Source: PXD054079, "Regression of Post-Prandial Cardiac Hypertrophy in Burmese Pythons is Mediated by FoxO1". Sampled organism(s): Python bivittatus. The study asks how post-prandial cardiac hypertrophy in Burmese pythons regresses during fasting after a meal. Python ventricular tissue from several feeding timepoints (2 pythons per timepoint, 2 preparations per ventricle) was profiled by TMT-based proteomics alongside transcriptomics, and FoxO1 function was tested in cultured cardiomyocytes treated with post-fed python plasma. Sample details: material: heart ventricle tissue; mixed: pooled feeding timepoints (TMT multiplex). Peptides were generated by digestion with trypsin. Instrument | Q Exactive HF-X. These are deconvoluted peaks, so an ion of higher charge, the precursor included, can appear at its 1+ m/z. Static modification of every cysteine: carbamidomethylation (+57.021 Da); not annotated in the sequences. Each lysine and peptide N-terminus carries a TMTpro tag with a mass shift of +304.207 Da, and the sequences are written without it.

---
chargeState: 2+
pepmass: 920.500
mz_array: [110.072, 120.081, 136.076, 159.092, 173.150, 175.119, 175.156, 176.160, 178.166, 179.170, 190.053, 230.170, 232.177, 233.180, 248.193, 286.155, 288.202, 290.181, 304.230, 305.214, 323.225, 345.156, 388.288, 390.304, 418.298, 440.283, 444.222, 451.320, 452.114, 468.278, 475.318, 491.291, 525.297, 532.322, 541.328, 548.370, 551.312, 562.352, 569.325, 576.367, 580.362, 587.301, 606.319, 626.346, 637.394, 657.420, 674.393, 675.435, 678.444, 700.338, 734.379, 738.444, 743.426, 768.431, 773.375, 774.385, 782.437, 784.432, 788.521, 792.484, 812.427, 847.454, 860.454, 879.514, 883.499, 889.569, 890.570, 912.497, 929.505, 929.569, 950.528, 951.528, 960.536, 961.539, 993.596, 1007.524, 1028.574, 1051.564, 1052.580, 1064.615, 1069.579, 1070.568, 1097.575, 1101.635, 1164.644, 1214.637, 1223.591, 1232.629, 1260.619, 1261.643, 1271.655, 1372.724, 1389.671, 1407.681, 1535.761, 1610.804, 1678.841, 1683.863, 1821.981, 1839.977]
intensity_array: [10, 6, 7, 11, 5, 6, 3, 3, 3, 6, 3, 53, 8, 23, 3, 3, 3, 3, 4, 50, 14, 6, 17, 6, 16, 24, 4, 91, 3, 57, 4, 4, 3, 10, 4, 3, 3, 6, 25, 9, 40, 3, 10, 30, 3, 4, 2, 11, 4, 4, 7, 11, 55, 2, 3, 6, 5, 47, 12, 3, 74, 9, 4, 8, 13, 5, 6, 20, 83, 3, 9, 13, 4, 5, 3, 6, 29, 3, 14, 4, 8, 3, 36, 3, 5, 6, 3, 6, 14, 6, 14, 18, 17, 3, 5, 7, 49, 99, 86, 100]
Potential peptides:
1. YTGWVWYEK (very high)
Mods: only the fixed ones
Elemental formula: C78[13C]14H128N14[15N]4O21
Bonds covered: 8 of 8
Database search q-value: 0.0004
Source protein: Beta-glucuronidase (GUSB, A0A9F2WDU9)
Protein's organism: Python bivittatus
Measured neutral mass: 1838.985 Da
Fragment ions: y1 451.320, y2 580.362, y3 743.426, y4 929.505, y5 1028.574, y8 1372.724, b1 468.278, b2 569.325, b3 626.346, b4 812.427, b6 1097.575, b8 1389.671, y2-18 562.352, b2-18 551.312, a1 440.283, a2 541.328, a4 784.432, a6 1069.579, internal WV 286.155, internal TGW 345.156, internal TGWV 444.222, imm Y 136.076, imm W 159.092, whole tag 305.214